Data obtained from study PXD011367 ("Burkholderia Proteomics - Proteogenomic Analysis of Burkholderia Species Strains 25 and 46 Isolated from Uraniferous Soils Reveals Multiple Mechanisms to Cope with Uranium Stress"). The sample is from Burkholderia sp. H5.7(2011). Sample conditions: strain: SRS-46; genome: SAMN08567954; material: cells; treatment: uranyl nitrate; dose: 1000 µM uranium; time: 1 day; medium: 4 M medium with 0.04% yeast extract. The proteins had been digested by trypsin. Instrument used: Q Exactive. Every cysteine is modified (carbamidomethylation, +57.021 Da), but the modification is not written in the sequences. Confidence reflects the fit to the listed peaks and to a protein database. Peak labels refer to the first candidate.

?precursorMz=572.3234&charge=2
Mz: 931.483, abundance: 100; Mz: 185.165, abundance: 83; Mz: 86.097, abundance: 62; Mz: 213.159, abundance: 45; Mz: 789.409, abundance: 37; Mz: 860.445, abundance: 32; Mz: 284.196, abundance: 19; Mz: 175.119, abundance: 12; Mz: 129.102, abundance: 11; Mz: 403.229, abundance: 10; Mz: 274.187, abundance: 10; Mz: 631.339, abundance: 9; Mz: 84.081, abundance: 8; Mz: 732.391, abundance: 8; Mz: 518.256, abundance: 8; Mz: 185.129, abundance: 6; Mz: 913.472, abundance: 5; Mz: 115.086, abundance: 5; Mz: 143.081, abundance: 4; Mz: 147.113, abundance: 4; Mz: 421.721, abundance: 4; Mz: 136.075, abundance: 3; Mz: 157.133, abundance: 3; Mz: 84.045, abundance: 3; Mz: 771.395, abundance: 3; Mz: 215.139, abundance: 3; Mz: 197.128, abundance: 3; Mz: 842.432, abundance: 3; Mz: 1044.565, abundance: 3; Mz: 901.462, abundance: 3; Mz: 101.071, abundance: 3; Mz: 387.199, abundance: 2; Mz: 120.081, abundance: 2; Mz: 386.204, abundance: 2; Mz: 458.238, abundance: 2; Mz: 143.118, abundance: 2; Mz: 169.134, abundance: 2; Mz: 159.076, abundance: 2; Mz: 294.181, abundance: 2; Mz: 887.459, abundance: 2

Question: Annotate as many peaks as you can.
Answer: 175.119 -> y1 +R, 274.187 -> y2 +V, 403.229 -> y3 +E, 518.256 -> y4 +D, 631.339 -> y5 +L, 860.445 -> y8 +TGA, 931.483 -> y9 +A, 1044.565 -> y10 +I, 213.159 -> b2 +VI, 284.196 -> b3 +A, 386.204 -> y3-NH3, 842.432 -> y8-H2O, 421.721 -> y8-H2O^2, 913.472 -> y9-H2O, 185.165 -> a2, 157.133 -> int(IA-CO), 159.076 -> int(TG), 185.129 -> int(IA), 84.045 -> imm E-H2O, 86.097 -> imm L/I

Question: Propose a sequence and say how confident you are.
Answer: VIATGALDEVR
Match probability: 0.99

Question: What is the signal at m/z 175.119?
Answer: m/z 175.119 is identified as y1, representing the last residue (R), charge 1+.